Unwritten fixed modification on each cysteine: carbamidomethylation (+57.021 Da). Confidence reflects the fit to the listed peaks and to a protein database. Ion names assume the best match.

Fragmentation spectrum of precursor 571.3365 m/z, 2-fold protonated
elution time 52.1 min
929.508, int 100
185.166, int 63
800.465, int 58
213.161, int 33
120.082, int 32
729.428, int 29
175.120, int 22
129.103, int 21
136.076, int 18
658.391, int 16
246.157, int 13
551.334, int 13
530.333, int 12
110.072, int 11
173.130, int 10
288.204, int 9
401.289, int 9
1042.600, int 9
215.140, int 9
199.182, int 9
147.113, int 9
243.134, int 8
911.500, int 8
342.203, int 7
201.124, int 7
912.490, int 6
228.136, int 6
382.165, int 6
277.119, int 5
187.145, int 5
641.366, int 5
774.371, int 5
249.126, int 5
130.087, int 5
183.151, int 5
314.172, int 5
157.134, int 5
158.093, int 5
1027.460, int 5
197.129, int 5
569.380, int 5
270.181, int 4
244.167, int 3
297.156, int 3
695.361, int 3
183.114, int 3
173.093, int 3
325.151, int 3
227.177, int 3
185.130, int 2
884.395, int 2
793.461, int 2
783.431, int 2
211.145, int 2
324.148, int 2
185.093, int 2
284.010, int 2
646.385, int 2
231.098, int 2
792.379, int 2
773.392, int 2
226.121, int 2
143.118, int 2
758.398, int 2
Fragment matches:
175.120 y1 +R
288.204 y2 +L
401.289 y3 +L
530.333 y4 +E
658.391 y5 +Q
729.428 y6 +A
800.465 y7 +A
929.508 y8 +E
1042.600 y9 +L
213.161 b2 +VL
342.203 b3 +E
158.093 y1-NH3
641.366 y5-NH3
911.500 y8-H2O
912.490 y8-NH3
185.166 a2
199.182 int LL-CO
215.140 int LE-CO
227.177 int LL
243.134 int LE
314.172 int LEA
Rank 1: VLEAAQELLR
Posterior probability: 99%
Other candidates: none in contention
Modified residues: none
Molecular formula: C50H88N14O16
Theoretical neutral mass: 1140.6503 Da
Precursor error: +7.2 ppm
From protein: ATPase family gene 2 protein homolog B (AFG2B, Q9BVQ7)

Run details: The sample was taken from Homo sapiens. The technique used to fragment the peptides was HCD.